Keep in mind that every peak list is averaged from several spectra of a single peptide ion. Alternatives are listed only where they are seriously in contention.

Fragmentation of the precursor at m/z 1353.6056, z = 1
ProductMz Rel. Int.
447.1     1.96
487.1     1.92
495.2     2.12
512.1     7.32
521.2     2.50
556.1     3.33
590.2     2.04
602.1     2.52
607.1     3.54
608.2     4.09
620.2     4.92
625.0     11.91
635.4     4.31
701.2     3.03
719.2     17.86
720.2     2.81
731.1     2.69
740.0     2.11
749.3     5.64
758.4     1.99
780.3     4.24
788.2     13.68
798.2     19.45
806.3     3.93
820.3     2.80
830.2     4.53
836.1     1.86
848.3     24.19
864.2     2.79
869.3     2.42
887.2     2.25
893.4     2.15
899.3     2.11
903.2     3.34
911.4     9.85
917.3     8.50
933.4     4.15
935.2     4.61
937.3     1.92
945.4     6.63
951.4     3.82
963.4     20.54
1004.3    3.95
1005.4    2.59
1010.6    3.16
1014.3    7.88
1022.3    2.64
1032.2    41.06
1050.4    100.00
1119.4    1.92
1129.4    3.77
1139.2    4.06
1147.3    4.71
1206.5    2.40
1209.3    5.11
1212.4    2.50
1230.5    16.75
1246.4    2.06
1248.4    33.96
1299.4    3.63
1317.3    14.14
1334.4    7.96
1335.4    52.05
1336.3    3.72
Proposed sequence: VDEVLYEDSPTS - 0.99
Molecular formula: C58H88N12O25; Calculated monoisotopic mass: 1352.5984 Da; Intensity explained: 61%; Bond coverage: 7 of 11; Residues the ladder does not order: V1-V4, P10-T11
Identified fragments: b9 at 1050.4, precursor-H2O at 1335.4, b9-H2O at 1032.2, b11 at 1248.4, b7 at 848.3, b8 at 963.4, y7 at 798.2, b6 at 719.2, b11-H2O at 1230.5, y8 at 911.4, b6 13C at 720.2

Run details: The sample was obtained from Rattus norvegicus. Which fragmentation method? CID. Fragment masses are of low resolution, good to about 0.5 m/z.